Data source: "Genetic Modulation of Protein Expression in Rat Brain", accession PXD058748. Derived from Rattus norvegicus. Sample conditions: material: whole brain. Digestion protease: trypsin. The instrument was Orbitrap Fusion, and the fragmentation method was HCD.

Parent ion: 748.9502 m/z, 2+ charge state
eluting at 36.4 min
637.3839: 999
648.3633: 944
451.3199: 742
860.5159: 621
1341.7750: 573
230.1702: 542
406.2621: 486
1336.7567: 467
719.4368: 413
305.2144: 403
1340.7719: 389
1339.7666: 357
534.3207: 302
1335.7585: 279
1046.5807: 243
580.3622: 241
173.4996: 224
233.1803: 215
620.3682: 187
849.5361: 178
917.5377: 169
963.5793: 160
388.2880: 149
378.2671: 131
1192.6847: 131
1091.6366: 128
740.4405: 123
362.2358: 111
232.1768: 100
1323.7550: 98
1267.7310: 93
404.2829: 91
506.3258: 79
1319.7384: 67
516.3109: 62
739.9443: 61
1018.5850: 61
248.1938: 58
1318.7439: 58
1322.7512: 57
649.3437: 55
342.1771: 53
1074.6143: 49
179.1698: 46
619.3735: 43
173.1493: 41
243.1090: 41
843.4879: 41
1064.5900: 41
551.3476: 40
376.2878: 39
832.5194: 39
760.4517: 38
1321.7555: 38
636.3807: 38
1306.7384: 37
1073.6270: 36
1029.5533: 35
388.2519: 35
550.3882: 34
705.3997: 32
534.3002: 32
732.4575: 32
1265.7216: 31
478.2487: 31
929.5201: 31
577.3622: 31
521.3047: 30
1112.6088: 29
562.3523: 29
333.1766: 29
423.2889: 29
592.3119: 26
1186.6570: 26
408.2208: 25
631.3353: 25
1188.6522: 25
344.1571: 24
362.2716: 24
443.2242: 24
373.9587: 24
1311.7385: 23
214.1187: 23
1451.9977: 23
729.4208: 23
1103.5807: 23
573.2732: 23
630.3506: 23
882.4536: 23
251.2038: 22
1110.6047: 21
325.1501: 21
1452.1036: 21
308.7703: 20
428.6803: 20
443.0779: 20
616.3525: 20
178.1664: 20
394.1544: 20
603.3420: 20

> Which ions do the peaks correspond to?
451.3199: y1 +K(tmtpro), 580.3622: y2 +E, 637.3839: y3 +G, 849.5361: y5 +VL, 963.5793: y6 +N, 1091.6366: y7 +Q, 406.2621: b1 +(tmtpro)-T, 534.3207: b2 +Q, 648.3633: b3 +N, 860.5159: b5 +VL, 917.5377: b6 +G, 1046.5807: b7 +E, 562.3523: y2-H2O, 619.3735: y3-H2O, 732.4575: y4-H2O, 1073.6270: y7-H2O, 1074.6143: y7-NH3, 516.3109: b2-H2O, 630.3506: b3-H2O, 631.3353: b3-NH3, 729.4208: b4-H2O, 843.4879: b5-NH3, 1029.5533: b7-NH3, 378.2671: a1, 506.3258: a2, 620.3682: a3, 832.5194: a5, 1018.5850: a7, 739.9443: p-H2O++, 740.4405: p-NH3++, 214.1187: internal NV, 243.1090: internal QN, 342.1771: internal QNV, 305.2144: whole tag

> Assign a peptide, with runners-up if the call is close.
(tmtpro)-TQNVLGEK(tmtpro) [0.99]

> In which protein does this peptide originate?
Small ribosomal subunit protein uS3 (Rps3, P62909), residues 55 to 62 (not unique: other genes encoding it, 2).

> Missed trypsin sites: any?
None present.

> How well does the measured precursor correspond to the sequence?
Calculated m/z: 748.9500; error: +0.2 ppm.